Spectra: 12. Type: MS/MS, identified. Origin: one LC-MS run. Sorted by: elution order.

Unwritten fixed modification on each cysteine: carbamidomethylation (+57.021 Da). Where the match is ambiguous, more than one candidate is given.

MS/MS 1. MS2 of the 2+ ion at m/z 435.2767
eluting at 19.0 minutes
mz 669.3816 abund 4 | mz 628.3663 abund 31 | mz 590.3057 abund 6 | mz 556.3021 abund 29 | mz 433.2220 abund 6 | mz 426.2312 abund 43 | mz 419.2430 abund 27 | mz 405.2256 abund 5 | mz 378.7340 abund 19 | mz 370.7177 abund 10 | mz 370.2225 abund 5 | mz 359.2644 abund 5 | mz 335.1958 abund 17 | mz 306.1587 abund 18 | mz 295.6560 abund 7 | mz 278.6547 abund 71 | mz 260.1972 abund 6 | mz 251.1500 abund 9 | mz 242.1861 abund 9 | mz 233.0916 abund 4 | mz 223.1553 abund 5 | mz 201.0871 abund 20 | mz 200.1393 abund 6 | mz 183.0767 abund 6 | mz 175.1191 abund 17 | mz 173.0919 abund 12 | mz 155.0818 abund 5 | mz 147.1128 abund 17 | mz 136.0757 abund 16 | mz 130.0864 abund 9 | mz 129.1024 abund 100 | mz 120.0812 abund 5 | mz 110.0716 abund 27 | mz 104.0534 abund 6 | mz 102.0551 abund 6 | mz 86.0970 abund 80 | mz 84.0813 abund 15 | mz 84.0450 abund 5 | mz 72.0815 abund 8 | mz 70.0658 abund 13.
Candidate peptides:
1. LKGPDVLK [0.99]
Source protein: 3-hydroxyisobutyryl-CoA hydrolase, mitochondrial (PSYICH_LOCUS7937, A0A9P0GDW4)
Residues: 196-203
Peak assignments: 70.0658 -> immonium P; 72.0815 -> immonium V; 84.0813 -> immonium K-17; 86.0970 -> immonium L/I; 129.1024 -> y1-18; 130.0864 -> y1-17; 147.1128 -> y1; 242.1861 -> b2; 260.1972 -> y2; 359.2644 -> y3; 370.2225 -> y7-17^2; 378.7340 -> y7^2; 628.3663 -> y6

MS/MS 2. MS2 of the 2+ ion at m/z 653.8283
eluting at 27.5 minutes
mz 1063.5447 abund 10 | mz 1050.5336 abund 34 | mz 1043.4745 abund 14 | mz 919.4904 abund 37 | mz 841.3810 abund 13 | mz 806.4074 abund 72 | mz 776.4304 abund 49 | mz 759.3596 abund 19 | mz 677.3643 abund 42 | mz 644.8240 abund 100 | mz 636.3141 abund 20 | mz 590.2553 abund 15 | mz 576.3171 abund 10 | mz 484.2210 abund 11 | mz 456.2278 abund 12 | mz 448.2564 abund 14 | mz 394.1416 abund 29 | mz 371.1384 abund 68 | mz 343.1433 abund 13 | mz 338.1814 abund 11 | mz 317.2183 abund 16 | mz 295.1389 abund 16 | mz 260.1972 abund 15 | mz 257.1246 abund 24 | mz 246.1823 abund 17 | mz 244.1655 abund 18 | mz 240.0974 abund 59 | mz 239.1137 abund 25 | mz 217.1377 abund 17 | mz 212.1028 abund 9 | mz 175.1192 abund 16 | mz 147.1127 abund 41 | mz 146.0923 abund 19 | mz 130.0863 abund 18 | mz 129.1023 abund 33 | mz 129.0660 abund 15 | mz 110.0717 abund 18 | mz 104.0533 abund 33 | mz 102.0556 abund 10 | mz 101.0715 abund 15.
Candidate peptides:
1. QQMIETQMAVK [0.99]
Source protein: Spectrin beta chain (PSYICH_LOCUS1264, A0A9P0CIG6)
Residues: 1421-1431
Peak assignments: 101.0715 -> a1; 102.0556 -> immonium E; 104.0533 -> immonium M; 129.1023 -> y1-18; 130.0863 -> y1-17; 147.1127 -> y1; 239.1137 -> b2-18; 240.0974 -> b2-17; 246.1823 -> y2; 257.1246 -> b2; 317.2183 -> y3; 371.1384 -> b3-17; 448.2564 -> y4; 484.2210 -> b4-17; 576.3171 -> y5; 644.8240 -> precursor-18^2; 677.3643 -> y6; 806.4074 -> y7; 841.3810 -> b7-18; 919.4904 -> y8; 1050.5336 -> y9

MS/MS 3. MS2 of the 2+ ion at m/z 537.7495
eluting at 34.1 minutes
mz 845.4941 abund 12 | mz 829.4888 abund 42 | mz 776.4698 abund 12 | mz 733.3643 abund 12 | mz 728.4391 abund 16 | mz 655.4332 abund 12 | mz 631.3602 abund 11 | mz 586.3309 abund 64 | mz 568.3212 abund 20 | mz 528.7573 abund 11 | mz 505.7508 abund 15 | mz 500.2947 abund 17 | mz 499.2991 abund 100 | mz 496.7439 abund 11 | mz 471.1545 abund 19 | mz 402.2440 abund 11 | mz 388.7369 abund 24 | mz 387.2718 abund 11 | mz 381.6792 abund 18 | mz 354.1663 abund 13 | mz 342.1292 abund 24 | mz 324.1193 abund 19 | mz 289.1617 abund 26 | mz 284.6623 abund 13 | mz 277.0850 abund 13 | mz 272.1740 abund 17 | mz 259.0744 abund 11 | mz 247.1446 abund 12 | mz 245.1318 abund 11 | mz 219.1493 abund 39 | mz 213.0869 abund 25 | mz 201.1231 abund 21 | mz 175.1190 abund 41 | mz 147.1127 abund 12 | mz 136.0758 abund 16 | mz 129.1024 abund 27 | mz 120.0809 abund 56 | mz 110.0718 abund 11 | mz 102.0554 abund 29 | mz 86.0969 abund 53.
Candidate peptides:
1. [-17.0265]-QTEM[+15.9949]SPLNR [0.99]
Peak assignments: 86.0969 -> immonium L/I; 102.0554 -> immonium E; 175.1190 -> y1; 213.0869 -> b2; 259.0744 -> internal EM[+15.9949]-18; 277.0850 -> internal EM[+15.9949]; 284.6623 -> y5-18^2; 289.1617 -> y2; 324.1193 -> b3-18; 342.1292 -> b3; 402.2440 -> y3; 471.1545 -> b4-18; 499.2991 -> y4; 505.7508 -> precursor-64^2; 568.3212 -> y5-18; 586.3309 -> y5; 733.3643 -> y6

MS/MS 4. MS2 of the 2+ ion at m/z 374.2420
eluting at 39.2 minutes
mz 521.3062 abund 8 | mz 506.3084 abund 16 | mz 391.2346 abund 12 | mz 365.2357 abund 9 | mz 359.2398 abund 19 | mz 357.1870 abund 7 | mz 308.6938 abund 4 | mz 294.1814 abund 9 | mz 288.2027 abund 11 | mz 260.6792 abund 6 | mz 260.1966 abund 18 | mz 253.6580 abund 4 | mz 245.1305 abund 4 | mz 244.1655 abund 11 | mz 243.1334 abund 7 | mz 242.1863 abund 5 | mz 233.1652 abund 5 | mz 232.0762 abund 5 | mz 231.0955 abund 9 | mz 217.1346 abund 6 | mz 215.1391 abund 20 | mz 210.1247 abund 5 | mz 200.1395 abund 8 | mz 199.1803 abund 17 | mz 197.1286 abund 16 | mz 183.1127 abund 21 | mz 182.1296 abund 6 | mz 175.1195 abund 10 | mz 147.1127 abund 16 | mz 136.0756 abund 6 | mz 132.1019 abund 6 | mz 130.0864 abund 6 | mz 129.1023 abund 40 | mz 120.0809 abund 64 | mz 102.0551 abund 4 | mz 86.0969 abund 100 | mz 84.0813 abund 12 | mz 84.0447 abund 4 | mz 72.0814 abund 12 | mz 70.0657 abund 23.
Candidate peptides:
1. IGGIFIK [0.85]
2. none of these [0.15]
Source protein: J domain-containing protein (PSYICH_LOCUS14478, A0A9P0DA17)
Residues: 1682-1688
Peak assignments: 84.0813 -> immonium K-17; 86.0969 -> immonium L/I; 120.0809 -> immonium F; 129.1023 -> y1-18; 130.0864 -> y1-17; 147.1127 -> y1; 200.1395 -> a3; 210.1247 -> b3-18; 242.1863 -> y2-18; 260.1966 -> y2; 260.6792 -> y4^2; 365.2357 -> precursor-18^2

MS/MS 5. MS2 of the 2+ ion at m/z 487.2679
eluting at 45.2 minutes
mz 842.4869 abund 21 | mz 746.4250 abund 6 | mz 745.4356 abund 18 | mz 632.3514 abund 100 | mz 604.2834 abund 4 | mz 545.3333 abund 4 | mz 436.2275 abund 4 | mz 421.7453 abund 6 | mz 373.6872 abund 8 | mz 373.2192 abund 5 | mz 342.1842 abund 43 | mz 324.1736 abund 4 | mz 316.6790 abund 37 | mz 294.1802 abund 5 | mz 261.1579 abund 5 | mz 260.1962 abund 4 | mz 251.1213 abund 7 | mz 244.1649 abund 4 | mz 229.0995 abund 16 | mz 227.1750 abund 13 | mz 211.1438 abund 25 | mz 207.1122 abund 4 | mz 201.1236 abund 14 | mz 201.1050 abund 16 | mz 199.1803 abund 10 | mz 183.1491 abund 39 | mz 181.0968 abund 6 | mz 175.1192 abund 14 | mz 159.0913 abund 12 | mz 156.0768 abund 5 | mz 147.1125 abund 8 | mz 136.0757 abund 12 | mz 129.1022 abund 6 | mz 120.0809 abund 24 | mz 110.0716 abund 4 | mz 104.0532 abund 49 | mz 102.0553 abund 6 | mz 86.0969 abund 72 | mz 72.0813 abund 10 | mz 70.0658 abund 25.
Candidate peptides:
1. MPLPVNFR [0.98]
Source protein: Peptidase M20 dimerisation domain-containing protein (PSYICH_LOCUS15211, A0A9P0GMG6)
Residues: 185-192
Peak assignments: 70.0658 -> immonium P; 72.0813 -> immonium V; 86.0969 -> immonium L/I; 104.0532 -> immonium M; 120.0809 -> immonium F; 175.1192 -> y1; 183.1491 -> internal PL-28; 201.1050 -> a2; 211.1438 -> internal PL; 229.0995 -> b2; 316.6790 -> y5^2; 324.1736 -> b3-18; 342.1842 -> b3; 373.2192 -> y6^2; 421.7453 -> y7^2; 436.2275 -> y3; 632.3514 -> y5; 745.4356 -> y6; 842.4869 -> y7

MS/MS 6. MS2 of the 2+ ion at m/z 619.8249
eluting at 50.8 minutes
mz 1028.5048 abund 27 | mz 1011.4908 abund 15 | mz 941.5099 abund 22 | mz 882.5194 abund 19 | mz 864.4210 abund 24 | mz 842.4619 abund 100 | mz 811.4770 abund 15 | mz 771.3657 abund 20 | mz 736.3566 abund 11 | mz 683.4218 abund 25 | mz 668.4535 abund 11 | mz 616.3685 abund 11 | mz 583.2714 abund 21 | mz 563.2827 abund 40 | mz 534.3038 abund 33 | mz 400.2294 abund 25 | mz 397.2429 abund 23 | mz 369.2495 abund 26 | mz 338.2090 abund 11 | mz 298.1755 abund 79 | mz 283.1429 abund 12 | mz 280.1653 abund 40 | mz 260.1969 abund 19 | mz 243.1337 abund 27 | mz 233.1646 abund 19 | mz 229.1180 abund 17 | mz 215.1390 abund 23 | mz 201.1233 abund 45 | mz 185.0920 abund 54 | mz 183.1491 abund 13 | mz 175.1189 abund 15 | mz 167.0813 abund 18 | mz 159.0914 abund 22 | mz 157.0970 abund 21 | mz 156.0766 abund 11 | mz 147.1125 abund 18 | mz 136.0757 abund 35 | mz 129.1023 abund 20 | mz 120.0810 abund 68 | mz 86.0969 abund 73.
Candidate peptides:
1. LPSGIFTDNFK [0.99]
Source protein: mitogen-activated protein kinase kinase (PSYICH_LOCUS4142, A0A9P0GB26)
Residues: 327-337
Peak assignments: 86.0969 -> immonium L/I; 120.0810 -> immonium F; 129.1023 -> y1-18; 147.1125 -> y1; 183.1491 -> a2; 280.1653 -> b3-18; 298.1755 -> b3; 563.2827 -> y10^2; 771.3657 -> y6; 1028.5048 -> y9
Further peaks fit a co-eluting peptide: ELLAQGLLPQR [z=2] - 175.1189 -> y1; 243.1337 -> b2; 400.2294 -> y3; 683.4218 -> y6; 811.4770 -> y7; 882.5194 -> y8

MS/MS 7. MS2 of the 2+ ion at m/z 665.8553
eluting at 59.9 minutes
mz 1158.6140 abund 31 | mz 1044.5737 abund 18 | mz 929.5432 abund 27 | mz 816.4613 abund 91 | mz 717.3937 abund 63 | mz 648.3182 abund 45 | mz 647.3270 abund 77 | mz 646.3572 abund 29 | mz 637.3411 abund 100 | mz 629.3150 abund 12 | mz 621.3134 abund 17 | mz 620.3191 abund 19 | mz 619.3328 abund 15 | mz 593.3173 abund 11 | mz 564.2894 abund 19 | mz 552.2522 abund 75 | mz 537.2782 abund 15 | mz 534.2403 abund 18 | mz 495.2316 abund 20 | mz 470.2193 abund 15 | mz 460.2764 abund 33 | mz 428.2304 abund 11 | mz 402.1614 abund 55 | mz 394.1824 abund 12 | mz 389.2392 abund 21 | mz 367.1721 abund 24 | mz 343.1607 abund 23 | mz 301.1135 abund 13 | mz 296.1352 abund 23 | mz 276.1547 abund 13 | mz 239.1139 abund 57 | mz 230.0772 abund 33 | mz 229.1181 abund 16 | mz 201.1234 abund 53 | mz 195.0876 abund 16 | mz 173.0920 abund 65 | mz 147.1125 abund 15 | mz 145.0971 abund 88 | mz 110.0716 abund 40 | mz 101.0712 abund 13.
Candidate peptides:
1. TANDIVAWALEK [0.99]
Source protein: Protein disulfide-isomerase A6 homolog (PSYICH_LOCUS4479, A0A9P0CPK9)
Residues: 246-257
Peak assignments: 145.0971 -> a2; 147.1125 -> y1; 173.0920 -> b2; 201.1234 -> internal DI-28; 229.1181 -> internal DI; 230.0772 -> internal ND; 276.1547 -> y2; 301.1135 -> internal AND; 343.1607 -> internal NDI; 389.2392 -> y3; 402.1614 -> b4; 428.2304 -> internal VAWA; 460.2764 -> y4; 646.3572 -> y5; 717.3937 -> y6; 816.4613 -> y7; 929.5432 -> y8; 1044.5737 -> y9; 1158.6140 -> y10

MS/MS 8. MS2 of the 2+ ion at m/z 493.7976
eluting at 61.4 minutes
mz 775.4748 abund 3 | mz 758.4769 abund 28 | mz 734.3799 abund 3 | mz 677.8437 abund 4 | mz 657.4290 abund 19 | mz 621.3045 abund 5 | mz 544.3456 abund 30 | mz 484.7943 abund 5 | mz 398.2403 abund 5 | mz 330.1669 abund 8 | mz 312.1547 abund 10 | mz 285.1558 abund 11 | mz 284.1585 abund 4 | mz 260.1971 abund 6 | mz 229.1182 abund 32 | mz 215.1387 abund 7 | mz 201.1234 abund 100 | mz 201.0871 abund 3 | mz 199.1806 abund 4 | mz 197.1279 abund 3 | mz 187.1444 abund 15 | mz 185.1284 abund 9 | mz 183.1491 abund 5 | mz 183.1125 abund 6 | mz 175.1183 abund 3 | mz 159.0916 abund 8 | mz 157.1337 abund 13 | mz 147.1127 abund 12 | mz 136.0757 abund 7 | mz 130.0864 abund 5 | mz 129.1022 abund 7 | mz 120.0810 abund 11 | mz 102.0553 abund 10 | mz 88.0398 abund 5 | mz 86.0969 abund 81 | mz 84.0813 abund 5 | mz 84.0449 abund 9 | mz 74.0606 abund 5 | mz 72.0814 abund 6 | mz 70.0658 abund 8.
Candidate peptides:
1. DLTIGNLLK [0.99]
Source protein: Dihydropyrimidine dehydrogenase [NADP(+)] (PSYICH_LOCUS12909, A0A9P0D0K9)
Residues: 260-268
Peak assignments: 74.0606 -> immonium T; 84.0813 -> immonium K-17; 86.0969 -> immonium L/I; 88.0398 -> a1; 129.1022 -> y1-18; 130.0864 -> y1-17; 147.1127 -> y1; 187.1444 -> internal LT-28; 197.1279 -> internal LT-18; 201.1234 -> a2; 215.1387 -> internal LT; 229.1182 -> b2; 260.1971 -> y2; 285.1558 -> internal IGN; 312.1547 -> b3-18; 330.1669 -> b3; 398.2403 -> internal IGNL; 484.7943 -> precursor-18^2; 544.3456 -> y5; 657.4290 -> y6; 758.4769 -> y7

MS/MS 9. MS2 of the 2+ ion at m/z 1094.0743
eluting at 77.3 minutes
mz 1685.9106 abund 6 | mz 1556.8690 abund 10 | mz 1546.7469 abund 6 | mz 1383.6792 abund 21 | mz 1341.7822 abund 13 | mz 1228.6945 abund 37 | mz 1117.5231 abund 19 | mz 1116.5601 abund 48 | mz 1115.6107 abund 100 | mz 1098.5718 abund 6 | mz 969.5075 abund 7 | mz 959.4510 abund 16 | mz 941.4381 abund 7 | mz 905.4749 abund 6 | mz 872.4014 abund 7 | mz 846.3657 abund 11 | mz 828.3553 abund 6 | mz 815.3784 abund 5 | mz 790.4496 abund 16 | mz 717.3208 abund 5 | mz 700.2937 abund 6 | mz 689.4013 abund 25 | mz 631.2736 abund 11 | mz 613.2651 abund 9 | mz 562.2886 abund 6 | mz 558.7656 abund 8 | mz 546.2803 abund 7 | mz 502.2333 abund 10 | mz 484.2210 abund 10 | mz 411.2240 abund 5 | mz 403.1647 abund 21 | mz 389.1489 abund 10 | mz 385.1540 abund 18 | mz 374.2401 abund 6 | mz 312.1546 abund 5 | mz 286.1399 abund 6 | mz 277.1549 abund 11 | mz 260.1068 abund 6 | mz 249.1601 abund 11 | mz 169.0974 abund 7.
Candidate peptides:
1. ELCVESQIIPLDTPAFNIK [0.99]
Source protein: GMP synthase (glutamine-hydrolyzing) (PSYICH_LOCUS12116, A0A9P0D1R1)
Residues: 41-59
Peak assignments: 169.0974 -> internal PA; 260.1068 -> internal CV; 374.2401 -> y3; 385.1540 -> b3-18; 389.1489 -> internal CVE; 403.1647 -> b3; 484.2210 -> b4-18; 502.2333 -> b4; 613.2651 -> b5-18; 631.2736 -> b5; 689.4013 -> y6; 700.2937 -> b6-18; 790.4496 -> y7; 828.3553 -> b7-18; 846.3657 -> b7; 905.4749 -> y8; 941.4381 -> b8-18; 959.4510 -> b8; 1115.6107 -> y10; 1228.6945 -> y11; 1341.7822 -> y12; 1556.8690 -> y14; 1685.9106 -> y15

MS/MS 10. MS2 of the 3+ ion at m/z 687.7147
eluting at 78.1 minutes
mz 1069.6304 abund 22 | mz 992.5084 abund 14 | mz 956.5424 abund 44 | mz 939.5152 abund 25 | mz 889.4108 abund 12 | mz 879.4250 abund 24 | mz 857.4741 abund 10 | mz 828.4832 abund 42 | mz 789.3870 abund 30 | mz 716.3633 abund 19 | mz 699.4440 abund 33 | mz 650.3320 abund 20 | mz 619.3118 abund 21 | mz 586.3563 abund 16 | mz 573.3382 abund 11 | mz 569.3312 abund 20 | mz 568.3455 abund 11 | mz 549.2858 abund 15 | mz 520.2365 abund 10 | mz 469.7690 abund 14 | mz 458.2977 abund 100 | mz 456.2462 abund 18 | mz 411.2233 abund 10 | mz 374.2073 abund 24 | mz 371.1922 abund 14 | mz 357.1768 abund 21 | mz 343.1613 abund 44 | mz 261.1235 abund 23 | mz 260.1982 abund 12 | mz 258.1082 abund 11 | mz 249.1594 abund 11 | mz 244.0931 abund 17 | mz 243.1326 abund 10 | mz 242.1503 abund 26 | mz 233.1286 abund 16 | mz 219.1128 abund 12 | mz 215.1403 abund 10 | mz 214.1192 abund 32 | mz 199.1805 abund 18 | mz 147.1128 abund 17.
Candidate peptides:
1. VNEIYPYLLQELQPTLK [0.99]
Source protein: Cytochrome c oxidase subunit 5A, mitochondrial (PSYICH_LOCUS12015, A0A9P0GJI6)
Residues: 110-126
Peak assignments: 147.1128 -> y1; 214.1192 -> b2; 215.1403 -> internal TL; 233.1286 -> internal YP-28; 242.1503 -> internal LQ; 243.1326 -> internal EI; 244.0931 -> internal NE; 258.1082 -> internal QE; 260.1982 -> y2; 261.1235 -> internal YP; 343.1613 -> b3; 357.1768 -> internal NEI; 371.1922 -> internal LQE; 374.2073 -> internal IYP; 456.2462 -> b4; 458.2977 -> y4; 469.7690 -> y8-18^2; 568.3455 -> y5-18; 569.3312 -> y5-17; 586.3563 -> y5; 619.3118 -> b5; 699.4440 -> y6; 716.3633 -> b6; 828.4832 -> y7; 879.4250 -> b7; 939.5152 -> y8-17; 956.5424 -> y8; 992.5084 -> b8; 1069.6304 -> y9

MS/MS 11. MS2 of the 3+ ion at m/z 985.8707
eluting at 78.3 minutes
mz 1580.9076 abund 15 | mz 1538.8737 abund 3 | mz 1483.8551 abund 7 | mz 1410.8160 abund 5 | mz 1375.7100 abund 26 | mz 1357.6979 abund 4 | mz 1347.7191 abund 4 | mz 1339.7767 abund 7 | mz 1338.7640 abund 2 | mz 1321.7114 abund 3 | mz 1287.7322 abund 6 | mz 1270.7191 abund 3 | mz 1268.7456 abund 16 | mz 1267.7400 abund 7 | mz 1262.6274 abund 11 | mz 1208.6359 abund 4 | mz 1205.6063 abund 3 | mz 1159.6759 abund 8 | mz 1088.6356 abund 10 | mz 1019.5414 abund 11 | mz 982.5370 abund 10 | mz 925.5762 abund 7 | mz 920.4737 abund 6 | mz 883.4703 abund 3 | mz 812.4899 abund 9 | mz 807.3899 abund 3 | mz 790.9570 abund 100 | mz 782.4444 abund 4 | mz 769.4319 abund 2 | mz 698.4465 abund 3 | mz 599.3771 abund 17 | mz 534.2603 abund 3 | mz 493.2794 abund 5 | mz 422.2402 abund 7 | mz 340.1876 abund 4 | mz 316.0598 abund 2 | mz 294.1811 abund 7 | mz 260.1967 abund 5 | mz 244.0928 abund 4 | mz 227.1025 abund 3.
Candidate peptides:
1. LKADESYLVGEGLPPVQAYLNVPEIIK [0.99]
Source protein: Pyruvate carboxylase (PSYICH_LOCUS11609, A0A9P0CYZ9)
Residues: 72-98
Peak assignments: 227.1025 -> internal PE; 244.0928 -> internal GEG; 260.1967 -> y2; 294.1811 -> internal PPV; 340.1876 -> internal PEI; 422.2402 -> internal PPVQ; 493.2794 -> internal PPVQA; 599.3771 -> y5; 698.4465 -> y6; 782.4444 -> y14-17^2; 790.9570 -> y14^2; 807.3899 -> b7; 812.4899 -> y7; 920.4737 -> b8; 925.5762 -> y8; 1019.5414 -> b9; 1088.6356 -> y9; 1159.6759 -> y10; 1205.6063 -> b11; 1262.6274 -> b12; 1287.7322 -> y11; 1347.7191 -> a13; 1375.7100 -> b13; 1483.8551 -> y13; 1580.9076 -> y14

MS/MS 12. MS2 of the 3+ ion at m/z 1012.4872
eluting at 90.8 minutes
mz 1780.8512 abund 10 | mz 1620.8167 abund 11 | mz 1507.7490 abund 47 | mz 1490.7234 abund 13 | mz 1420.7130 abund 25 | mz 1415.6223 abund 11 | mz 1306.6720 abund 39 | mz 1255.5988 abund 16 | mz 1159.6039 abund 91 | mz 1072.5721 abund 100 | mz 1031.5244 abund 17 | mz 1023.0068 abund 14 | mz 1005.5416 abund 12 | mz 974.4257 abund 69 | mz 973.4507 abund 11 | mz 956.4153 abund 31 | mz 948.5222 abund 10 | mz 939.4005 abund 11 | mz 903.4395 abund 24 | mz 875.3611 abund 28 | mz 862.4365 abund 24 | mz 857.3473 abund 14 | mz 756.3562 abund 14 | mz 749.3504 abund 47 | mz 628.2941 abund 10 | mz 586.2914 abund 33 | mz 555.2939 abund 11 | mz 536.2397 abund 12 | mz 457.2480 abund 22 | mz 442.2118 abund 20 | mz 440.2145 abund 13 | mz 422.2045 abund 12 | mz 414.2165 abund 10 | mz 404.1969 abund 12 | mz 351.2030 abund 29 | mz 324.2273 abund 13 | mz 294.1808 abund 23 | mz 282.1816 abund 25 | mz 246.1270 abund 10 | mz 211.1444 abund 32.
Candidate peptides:
1. EALGSMGNDVPLACLSNFSPLLYEYFK [0.99]
Source protein: Glutamate synthase [NADH] (PSYICH_LOCUS5645, A0A9P0GCQ0)
Residues: 498-524
Peak assignments: 211.1444 -> internal PL; 282.1816 -> internal PLA; 294.1808 -> y2; 324.2273 -> internal PLL; 440.2145 -> b5-18; 442.2118 -> internal PLAC; 457.2480 -> y3; 555.2939 -> internal PLACL; 586.2914 -> y4; 749.3504 -> y5; 857.3473 -> b9-18; 862.4365 -> y6; 875.3611 -> b9; 956.4153 -> b10-18; 974.4257 -> b10; 1023.0068 -> y17-17^2; 1031.5244 -> y17^2; 1072.5721 -> y8; 1159.6039 -> y9; 1255.5988 -> b13; 1306.6720 -> y10; 1415.6223 -> b14; 1420.7130 -> y11; 1490.7234 -> y12-17; 1507.7490 -> y12; 1620.8167 -> y13; 1780.8512 -> y14

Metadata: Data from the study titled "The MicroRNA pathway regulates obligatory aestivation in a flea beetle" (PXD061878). Sample: Psylliodes chrysocephalus. Sample conditions: material: whole body, adult females (pool of 4). Digestion protease: trypsin. Instrument and fragmentation method: Q Exactive, HCD.